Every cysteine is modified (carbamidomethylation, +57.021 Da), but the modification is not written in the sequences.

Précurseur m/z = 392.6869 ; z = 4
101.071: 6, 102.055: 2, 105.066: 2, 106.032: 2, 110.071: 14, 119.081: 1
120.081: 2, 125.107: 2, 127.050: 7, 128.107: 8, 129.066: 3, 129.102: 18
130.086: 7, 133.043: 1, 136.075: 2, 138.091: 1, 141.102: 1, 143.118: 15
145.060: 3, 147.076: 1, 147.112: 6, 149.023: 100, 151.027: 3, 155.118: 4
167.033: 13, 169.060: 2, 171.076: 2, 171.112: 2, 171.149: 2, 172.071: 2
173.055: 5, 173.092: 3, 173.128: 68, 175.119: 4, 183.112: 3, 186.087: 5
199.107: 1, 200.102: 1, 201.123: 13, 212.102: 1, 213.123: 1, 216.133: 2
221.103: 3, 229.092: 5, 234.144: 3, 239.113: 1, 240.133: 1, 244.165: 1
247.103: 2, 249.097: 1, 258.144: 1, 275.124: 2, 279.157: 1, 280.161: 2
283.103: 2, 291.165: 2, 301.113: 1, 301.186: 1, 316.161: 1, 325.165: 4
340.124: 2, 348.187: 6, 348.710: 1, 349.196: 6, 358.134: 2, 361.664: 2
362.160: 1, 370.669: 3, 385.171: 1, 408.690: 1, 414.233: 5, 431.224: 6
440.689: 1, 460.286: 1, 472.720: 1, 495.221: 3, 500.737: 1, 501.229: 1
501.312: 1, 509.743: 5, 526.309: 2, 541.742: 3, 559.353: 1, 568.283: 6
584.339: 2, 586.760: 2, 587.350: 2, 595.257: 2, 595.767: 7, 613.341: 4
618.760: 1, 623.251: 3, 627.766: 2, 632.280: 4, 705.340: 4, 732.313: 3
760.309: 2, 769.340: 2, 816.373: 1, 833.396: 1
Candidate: LSIGDGQQHHM[+15.9949]GGSK
Match probability: 99%
Molecular formula: C63H102N22O23S | Theoretical neutral mass: 1566.7209 Da | Error: -1.5 ppm | Backbone bonds with an ion: 10 of 14 | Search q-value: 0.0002
Fragment matches:
imm. Q: 101.071
imm. H: 110.071
y1-H2O: 129.102
y1-NH3: 130.086
y1: 147.112
a2: 173.128
b2-H2O: 183.112
b2: 201.123
y2-H2O: 216.133
y2: 234.144
internal-SIG-H2O: 240.133
internal-SIG: 258.144
y3: 291.165
internal-DGQ: 301.113
y4: 348.187
internal-GDGQ: 358.134
y7++: 385.171
y5-CH4SO: 431.224
y8-NH3++: 440.689
y5: 495.221
y10-CH4SO++: 509.743
y10++: 541.742
y6-CH4SO: 568.283
y12-CH4SO++: 595.767
y12-H2O++: 618.760
y12++: 627.766
y6: 632.280
y7-CH4SO: 705.340
y7: 769.340
y8-CH4SO: 833.396

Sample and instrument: Sample from Rattus norvegicus. Sample conditions: method: nanoLC-MS/MS, data-dependent acquisition, label-free. Peptides were generated by digestion with trypsin.